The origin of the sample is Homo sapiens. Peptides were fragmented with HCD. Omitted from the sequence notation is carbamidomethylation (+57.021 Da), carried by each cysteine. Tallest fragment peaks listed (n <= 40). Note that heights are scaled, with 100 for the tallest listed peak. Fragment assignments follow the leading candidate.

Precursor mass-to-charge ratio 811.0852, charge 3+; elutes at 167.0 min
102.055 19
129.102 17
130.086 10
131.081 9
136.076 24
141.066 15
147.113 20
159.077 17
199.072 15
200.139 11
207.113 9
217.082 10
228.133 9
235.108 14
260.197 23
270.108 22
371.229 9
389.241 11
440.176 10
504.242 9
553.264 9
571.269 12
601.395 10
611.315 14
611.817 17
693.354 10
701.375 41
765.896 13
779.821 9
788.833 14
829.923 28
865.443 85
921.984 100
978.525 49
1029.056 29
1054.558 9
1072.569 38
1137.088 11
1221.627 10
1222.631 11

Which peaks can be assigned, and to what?
* 921.984 = y16^2
* 865.443 = y15^2
* 978.525 = y17^2
* 701.375 = y12^2
* 1072.569 = y19^2
* 1029.056 = y18^2
* 829.923 = y14^2
* 260.197 = y2
* 270.108 = b3-H2O
* 147.113 = y1
* 102.055 = immonium E
* 129.102 = y1-H2O
* 159.077 = b2
* 141.066 = b2-H2O
* 199.072 = internal SE-H2O
* 765.896 = y13^2
* 571.269 = b6-H2O
* 1137.088 = y20^2
* 389.241 = y3
* 217.082 = internal SE
* 130.086 = y1-NH3
* 601.395 = y5
* 131.081 = a2
* 371.229 = y3-H2O

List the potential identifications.
ASESTLLAQEPREMTADVIELK - 99%

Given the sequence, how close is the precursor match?
The m/z should be 811.0843 in theory, so the error is +1.1 ppm.

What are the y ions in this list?
y1, y2, y3, y5, y12, y13, y14, y15, y16, y17, y18, y19 and y20.

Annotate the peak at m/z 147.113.
Peak m/z 147.113 -> y1: the last residue (K), charge 1+.